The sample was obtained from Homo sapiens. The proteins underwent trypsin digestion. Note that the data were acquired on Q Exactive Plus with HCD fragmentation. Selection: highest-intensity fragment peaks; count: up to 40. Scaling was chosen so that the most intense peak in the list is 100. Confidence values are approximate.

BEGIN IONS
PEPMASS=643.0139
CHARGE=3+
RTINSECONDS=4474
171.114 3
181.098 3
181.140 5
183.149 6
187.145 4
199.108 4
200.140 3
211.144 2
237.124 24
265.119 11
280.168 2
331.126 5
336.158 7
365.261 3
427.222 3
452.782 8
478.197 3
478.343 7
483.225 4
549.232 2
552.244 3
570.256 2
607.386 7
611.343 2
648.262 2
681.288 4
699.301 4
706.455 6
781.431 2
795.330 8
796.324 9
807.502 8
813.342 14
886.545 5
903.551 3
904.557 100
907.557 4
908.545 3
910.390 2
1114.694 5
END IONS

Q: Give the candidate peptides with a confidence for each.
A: TYAFSENPLPTVEIAIR[+6.0201]
Assignment confidence: almost certain

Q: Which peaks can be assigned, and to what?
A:
- internal PT-CO, 171.11
- internal PT-H2O, 181.10
- y1, 181.14
- internal PL-CO, 183.15
- internal PT, 199.11
- internal PL, 211.14
- a2, 237.12
- b2, 265.12
- internal SEN, 331.13
- b3, 336.16
- y3, 365.26
- internal PTVE, 427.22
- y8 2+, 452.78
- internal FSEN, 478.20
- y4, 478.34
- b4, 483.23
- b5-H2O, 552.24
- b5, 570.26
- y5, 607.39
- internal PTVEIA, 611.34
- b6-H2O, 681.29
- b6, 699.30
- y6, 706.46
- b7-H2O, 795.33
- b7-NH3, 796.32
- y7, 807.50
- b7, 813.34
- y8-H2O, 886.55
- y8, 904.56
- b8, 910.39
- y10, 1114.69

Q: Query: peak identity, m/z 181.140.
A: m/z 181.140 represents y1, namely the last residue (R), charge 1+.

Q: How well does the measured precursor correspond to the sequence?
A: Theory gives m/z 643.0137; the error is then +0.2 ppm.

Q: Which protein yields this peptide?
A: SWI/SNF-related matrix-associated actin-dependent regulator of chromatin subfamily B member 1 (SMARCB1, Q12824), residues 325 to 341.

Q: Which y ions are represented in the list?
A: y1, y3, y4, y5, y6, y7, y8 and y10.